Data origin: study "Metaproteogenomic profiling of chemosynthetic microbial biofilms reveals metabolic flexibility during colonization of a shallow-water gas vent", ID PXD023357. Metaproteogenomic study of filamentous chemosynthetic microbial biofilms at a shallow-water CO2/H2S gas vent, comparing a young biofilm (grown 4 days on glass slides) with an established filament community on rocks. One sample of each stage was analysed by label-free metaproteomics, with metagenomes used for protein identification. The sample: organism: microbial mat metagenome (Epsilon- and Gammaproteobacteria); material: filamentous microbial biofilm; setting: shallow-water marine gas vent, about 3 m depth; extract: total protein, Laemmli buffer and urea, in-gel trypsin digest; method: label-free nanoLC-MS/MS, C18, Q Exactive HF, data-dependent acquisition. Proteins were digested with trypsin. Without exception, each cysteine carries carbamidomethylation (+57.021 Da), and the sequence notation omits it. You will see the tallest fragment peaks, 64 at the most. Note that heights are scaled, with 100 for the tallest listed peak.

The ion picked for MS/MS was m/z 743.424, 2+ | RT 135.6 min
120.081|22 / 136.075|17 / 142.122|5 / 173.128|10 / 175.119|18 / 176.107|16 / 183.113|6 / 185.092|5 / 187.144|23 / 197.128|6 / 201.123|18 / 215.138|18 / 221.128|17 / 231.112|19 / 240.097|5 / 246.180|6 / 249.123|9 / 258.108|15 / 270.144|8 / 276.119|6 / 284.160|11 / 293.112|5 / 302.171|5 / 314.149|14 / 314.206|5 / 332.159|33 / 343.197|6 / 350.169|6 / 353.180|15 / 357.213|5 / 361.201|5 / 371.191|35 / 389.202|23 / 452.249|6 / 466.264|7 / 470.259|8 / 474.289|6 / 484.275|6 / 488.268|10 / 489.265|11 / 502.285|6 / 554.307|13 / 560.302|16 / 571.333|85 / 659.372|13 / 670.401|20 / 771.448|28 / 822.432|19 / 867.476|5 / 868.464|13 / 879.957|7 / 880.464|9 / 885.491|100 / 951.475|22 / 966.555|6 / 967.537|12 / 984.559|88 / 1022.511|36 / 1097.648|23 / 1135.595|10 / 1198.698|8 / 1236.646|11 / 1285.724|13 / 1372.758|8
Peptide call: ISSTLVNTVPLWR
Estimated confidence: 99%
Mods: none
Matched intensity: 63%
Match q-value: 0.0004
Observed mass: 1484.833 Da
Annotation:
120.081|22 = none / 136.075|17 = none / 142.122|5 = none / 173.128|10 = a2 / 175.119|18 = y1 / 176.107|16 = none / 183.113|6 = b2-H2O / 185.092|5 = none / 187.144|23 = internal TL-CO / 197.128|6 = internal VP / 201.123|18 = b2 / 215.138|18 = internal TL / 221.128|17 = none / 231.112|19 = none / 240.097|5 = none / 246.180|6 = none / 249.123|9 = none / 258.108|15 = internal SST-H2O / 270.144|8 = b3-H2O / 276.119|6 = internal SST / 284.160|11 = internal STL-H2O / 293.112|5 = none / 302.171|5 = internal STL / 314.149|14 = none / 314.206|5 = internal TLV / 332.159|33 = none / 343.197|6 = none / 350.169|6 = none / 353.180|15 = none / 357.213|5 = none / 361.201|5 = y2 / 371.191|35 = b4-H2O / 389.202|23 = b4 / 452.249|6 = none / 466.264|7 = none / 470.259|8 = none / 474.289|6 = a5 / 484.275|6 = b5-H2O / 488.268|10 = none / 489.265|11 = none / 502.285|6 = b5 / 554.307|13 = y4-NH3 / 560.302|16 = none / 571.333|85 = y4 / 659.372|13 = none / 670.401|20 = y5 / 771.448|28 = y6 / 822.432|19 = none / 867.476|5 = y7-H2O / 868.464|13 = y7-NH3 / 879.957|7 = none / 880.464|9 = none / 885.491|100 = y7 / 951.475|22 = none / 966.555|6 = y8-H2O / 967.537|12 = y8-NH3 / 984.559|88 = y8 / 1022.511|36 = none / 1097.648|23 = y9 / 1135.595|10 = none / 1198.698|8 = y10 / 1236.646|11 = none / 1285.724|13 = y11 / 1372.758|8 = y12